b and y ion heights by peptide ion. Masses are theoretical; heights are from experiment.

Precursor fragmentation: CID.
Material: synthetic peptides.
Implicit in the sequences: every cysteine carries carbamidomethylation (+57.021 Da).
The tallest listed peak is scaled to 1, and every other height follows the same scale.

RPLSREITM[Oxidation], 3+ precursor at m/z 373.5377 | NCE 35
477.280:1.00 (b8²⁺)
426.756:0.40 (b7²⁺)
166.053:0.22 (y1)
267.101:0.15 (y2)
433.226:0.03 (y7²⁺)
254.161:0.02 (b2)
305.693:0.02 (b5²⁺)
509.228:0.01 (y4)
454.277:0.01 (b4)
380.185:0.01 (y3)
665.329:0.01 (y5)
184.126:0.01 (b3²⁺)
333.168:0.01 (y5²⁺)
370.214:0.01 (b6²⁺)
752.361:0.01 (y6)
610.378:0.01 (b5)
127.584:0.01 (b2²⁺)
962.498:0.01 (y8)

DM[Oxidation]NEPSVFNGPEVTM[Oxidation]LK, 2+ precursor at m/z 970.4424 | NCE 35
1434.730:1.00 (y13)
1151.577:0.79 (y10)
890.465:0.45 (y8)
1004.508:0.37 (y9)
506.155:0.33 (b4)
789.308:0.25 (b7)
717.869:0.22 (y13²⁺)
508.280:0.20 (y4)
936.377:0.17 (b8)
833.444:0.16 (y7)
1050.420:0.14 (b9)
1432.605:0.12 (b13)
912.929:0.11 (y16²⁺)
1250.645:0.10 (y11)
839.411:0.09 (y15²⁺)
1107.441:0.06 (b10)
407.232:0.06 (y3)
607.348:0.05 (y5)
782.390:0.05 (y14²⁺)
1337.677:0.04 (y12)
377.113:0.04 (b3)
690.240:0.04 (b6)
1563.772:0.03 (y14)
1333.536:0.03 (b12)
1533.653:0.03 (b14)
1793.772:0.03 (b16)
736.391:0.02 (y6)
1680.688:0.02 (b15)
1677.815:0.02 (y15)
603.208:0.01 (b5)
625.826:0.01 (y11²⁺)
669.342:0.01 (y12²⁺)
1204.494:0.01 (b11)
576.292:0.01 (y10²⁺)
502.758:0.01 (y9²⁺)

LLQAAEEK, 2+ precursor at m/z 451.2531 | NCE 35
675.331:1.00 (y6)
227.175:0.32 (b2)
547.272:0.31 (y5)
338.169:0.14 (y6²⁺)
355.234:0.12 (b3)
476.235:0.08 (y4)
276.155:0.06 (y2)
788.415:0.05 (y7)
426.271:0.05 (b4)
405.198:0.04 (y3)
394.711:0.04 (y7²⁺)
626.351:0.04 (b6)
497.308:0.03 (b5)
755.393:0.02 (b7)
147.113:0.01 (y1)
238.621:0.01 (y4²⁺)

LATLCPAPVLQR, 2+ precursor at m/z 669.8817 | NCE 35
780.473:1.00 (y7)
940.503:0.42 (y8)
559.291:0.19 (b5)
612.383:0.13 (y5)
470.755:0.10 (y8²⁺)
577.821:0.09 (y10²⁺)
416.262:0.06 (y3)
399.260:0.06 (b4)
727.381:0.05 (b7)
613.340:0.05 (y11²⁺)
286.176:0.05 (b3)
923.502:0.03 (b9)
683.420:0.03 (y6)
1053.587:0.03 (y9)
527.297:0.02 (y9²⁺)
303.178:0.01 (y2)
1164.645:0.01 (b11)
515.330:0.01 (y4)
824.433:0.01 (b8)
1036.586:0.01 (b10)
656.344:0.01 (b6)
1154.635:0.01 (y10)
342.214:0.01 (y6²⁺)
390.740:0.01 (y7²⁺)
1225.672:0.01 (y11)

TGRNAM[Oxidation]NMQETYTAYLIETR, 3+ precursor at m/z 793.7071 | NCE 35
966.525:1.00 (y8)
518.293:0.92 (y4)
931.414:0.88 (b16²⁺)
865.478:0.80 (y7)
987.956:0.76 (b17²⁺)
631.377:0.64 (y5)
874.872:0.55 (b15²⁺)
405.209:0.52 (y3)
1052.477:0.48 (b18²⁺)
625.766:0.47 (b11²⁺)
866.914:0.46 (y14²⁺)
276.167:0.43 (y2)
707.298:0.39 (b12²⁺)
575.242:0.36 (b10²⁺)
1129.589:0.30 (y9)
761.336:0.27 (b7)
757.822:0.26 (b13²⁺)
1230.636:0.15 (y10)
647.293:0.13 (b6)
500.258:0.13 (b5)
1020.435:0.12 (b9)
1032.972:0.11 (y17²⁺)
892.376:0.10 (b8)
510.721:0.09 (b9²⁺)
1359.679:0.08 (y11)
1149.478:0.07 (b10)
1103.001:0.07 (b19²⁺)
680.343:0.07 (y11²⁺)
1250.525:0.05 (b11)
429.220:0.05 (b4)
744.372:0.05 (y12²⁺)
381.172:0.04 (b7²⁺)
433.243:0.04 (y7²⁺)
809.893:0.04 (y13²⁺)
1413.589:0.04 (b12)
975.950:0.04 (y16²⁺)
315.178:0.03 (b3)
565.298:0.03 (y9²⁺)
940.432:0.03 (y15²⁺)
615.822:0.03 (y10²⁺)
794.441:0.03 (y6)
324.150:0.02 (b6²⁺)
316.192:0.02 (y5²⁺)
1487.738:0.01 (y12)
1585.673:0.01 (b14)
1139.533:0.01 (y19²⁺)